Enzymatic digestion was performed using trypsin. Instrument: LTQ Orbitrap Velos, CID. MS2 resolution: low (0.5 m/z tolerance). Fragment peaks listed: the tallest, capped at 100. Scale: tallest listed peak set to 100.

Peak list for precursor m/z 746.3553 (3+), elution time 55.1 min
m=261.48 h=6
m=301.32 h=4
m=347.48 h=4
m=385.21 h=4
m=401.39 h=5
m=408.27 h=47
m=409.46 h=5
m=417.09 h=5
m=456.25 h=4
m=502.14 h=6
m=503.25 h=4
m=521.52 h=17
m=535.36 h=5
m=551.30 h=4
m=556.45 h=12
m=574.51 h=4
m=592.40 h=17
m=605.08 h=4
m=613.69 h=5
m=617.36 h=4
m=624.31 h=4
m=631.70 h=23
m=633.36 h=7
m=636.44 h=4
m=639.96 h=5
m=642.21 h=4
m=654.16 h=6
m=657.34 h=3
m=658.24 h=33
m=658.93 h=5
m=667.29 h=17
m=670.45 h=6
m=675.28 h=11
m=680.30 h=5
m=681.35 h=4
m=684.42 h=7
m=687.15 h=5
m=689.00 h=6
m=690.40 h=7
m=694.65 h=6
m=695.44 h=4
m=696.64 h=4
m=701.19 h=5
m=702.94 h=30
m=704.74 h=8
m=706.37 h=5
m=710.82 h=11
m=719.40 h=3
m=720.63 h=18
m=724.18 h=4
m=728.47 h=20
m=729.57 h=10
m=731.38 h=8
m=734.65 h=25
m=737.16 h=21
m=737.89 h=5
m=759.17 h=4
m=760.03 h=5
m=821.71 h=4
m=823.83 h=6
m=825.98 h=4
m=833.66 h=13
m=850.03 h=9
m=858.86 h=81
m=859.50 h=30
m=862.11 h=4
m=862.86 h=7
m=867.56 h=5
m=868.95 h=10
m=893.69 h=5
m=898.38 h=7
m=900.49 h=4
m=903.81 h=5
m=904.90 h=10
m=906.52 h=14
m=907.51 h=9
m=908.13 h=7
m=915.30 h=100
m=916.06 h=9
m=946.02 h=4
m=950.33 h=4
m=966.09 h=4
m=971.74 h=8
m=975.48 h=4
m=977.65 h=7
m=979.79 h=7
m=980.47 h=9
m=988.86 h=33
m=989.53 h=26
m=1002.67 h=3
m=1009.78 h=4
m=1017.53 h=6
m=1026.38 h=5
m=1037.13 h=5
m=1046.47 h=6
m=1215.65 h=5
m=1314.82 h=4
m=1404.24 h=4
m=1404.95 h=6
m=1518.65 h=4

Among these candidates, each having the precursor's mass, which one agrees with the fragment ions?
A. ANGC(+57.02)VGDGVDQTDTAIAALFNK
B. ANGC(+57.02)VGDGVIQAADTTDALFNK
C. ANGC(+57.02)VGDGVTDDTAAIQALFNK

C = ANGC(+57.02)VGDGVTDDTAAIQALFNK. b and y ions matched: 8 for A, 8 for B and 16 for C.

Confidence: near certain, 99%
Peak labels: y3 +FNK 408.27, y4 +L 521.52, y5 +A 592.40, y6 +Q 720.63, y7 +I 833.66, y8 +A 904.90, y12^2 654.16, y13^2 +T 704.74, b8 731.38, b13^2 631.70, b14^2 +A 667.29, b15^2 +A 702.94, b18^2 +IQA 858.86, b19^2 +L 915.30, b20^2 +F 988.86, y5-18 574.51, b14-18^2 658.24, b18-18^2 850.03, b19-18^2 906.52, y3 iso1 409.46